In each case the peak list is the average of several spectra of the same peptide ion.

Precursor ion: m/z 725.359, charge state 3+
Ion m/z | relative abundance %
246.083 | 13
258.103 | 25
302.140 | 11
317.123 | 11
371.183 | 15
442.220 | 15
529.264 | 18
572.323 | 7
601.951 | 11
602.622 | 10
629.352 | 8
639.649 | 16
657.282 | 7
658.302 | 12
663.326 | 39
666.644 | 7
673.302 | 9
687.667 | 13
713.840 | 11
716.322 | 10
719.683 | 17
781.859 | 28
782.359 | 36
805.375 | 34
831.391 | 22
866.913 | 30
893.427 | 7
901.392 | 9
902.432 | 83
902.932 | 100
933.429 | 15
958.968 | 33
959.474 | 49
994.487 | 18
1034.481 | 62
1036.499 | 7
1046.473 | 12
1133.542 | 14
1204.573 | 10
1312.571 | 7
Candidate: DAAIAAVHLHESEEEHIFR, probability 0.99
Elemental formula: C95H144N28O31
Intensity explained: 65%
Stretches of unproven order: D1-A2, H8-L9, H10-E11, S12-E15, H16-R19
Ions assigned: 902.932 = y15^2 iso1, 902.432 = y15^2, 959.474 = y16^2 iso1, 663.326 = y17^3, 782.359 = y12^2 iso1, 958.968 = y16^2, 866.913 = y14^2, 781.859 = y12^2, 258.103 = b3, 831.391 = y13^2, 994.487 = y17^2, 719.683 = p-NH3^3, 639.649 = y16^3, 371.183 = b4, 442.220 = b5, 1046.473 = y8, 572.323 = y4, 1312.571 = y10, 893.427 = y15-H2O^2

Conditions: Taxon: Zea mays. Fragmentation: CID.